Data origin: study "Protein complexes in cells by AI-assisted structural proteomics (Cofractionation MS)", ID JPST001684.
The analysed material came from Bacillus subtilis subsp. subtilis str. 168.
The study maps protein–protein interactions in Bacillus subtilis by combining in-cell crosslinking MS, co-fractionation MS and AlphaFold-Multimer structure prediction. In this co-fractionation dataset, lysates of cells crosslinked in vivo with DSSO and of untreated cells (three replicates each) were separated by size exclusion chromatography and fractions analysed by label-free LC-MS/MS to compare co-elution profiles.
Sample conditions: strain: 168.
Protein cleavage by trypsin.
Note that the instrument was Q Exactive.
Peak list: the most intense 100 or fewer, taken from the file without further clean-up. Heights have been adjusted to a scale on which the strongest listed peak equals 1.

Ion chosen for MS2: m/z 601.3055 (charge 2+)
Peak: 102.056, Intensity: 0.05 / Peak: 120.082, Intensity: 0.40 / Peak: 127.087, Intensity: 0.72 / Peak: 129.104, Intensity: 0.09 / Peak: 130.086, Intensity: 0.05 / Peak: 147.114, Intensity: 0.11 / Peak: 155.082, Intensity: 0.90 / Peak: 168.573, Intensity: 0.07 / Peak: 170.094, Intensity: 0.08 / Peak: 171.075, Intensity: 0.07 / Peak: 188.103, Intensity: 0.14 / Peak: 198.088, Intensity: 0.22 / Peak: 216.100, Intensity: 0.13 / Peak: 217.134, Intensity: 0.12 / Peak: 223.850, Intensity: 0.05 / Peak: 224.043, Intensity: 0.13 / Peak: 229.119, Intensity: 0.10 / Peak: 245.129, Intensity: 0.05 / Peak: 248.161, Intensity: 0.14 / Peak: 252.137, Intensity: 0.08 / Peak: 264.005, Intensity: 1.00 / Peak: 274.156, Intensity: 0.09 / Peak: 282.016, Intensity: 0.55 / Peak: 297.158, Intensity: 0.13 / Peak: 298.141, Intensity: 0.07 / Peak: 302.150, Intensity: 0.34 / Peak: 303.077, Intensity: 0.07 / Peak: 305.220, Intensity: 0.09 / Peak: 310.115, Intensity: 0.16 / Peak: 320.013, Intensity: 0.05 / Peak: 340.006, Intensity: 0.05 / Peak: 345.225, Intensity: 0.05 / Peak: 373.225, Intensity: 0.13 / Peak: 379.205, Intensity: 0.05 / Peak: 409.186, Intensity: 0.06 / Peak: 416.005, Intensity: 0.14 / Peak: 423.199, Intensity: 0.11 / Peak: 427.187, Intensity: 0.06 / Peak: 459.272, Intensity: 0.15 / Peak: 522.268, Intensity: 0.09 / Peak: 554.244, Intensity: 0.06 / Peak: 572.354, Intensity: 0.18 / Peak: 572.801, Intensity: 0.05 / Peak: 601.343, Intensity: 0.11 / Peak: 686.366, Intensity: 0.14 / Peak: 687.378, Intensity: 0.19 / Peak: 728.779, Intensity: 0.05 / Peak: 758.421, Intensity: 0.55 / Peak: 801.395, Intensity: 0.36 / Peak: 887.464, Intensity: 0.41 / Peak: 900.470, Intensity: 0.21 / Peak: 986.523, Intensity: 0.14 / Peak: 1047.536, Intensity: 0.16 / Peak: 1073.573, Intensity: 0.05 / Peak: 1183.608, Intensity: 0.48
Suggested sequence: GPFVDGHLMTK, probability 99%
Chemical formula: C54H84N14O15S
Calculated monoisotopic mass: 1200.5961 Da
Precursor mass error: +0.3 ppm
Explained intensity: 40%
Bond coverage: 8 of 10
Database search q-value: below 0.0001
Measured neutral mass: 1200.596 Da
Stretches of unproven order: G6-L8
Peak identities: 147.114 y(1), 248.161 y(2), 379.205 y(3), 686.366 y(6), 801.395 y(7), 900.470 y(8), 1047.536 y(9), 572.801 y(10)++, 155.082 b(2), 302.150 b(3), 129.104 y(1)-H2O, 130.086 y(1)-NH3, 127.087 a(2), 274.156 a(3), 310.115 DGH internal, 409.186 VDGH internal, 423.199 DGHL internal, 120.082 immonium F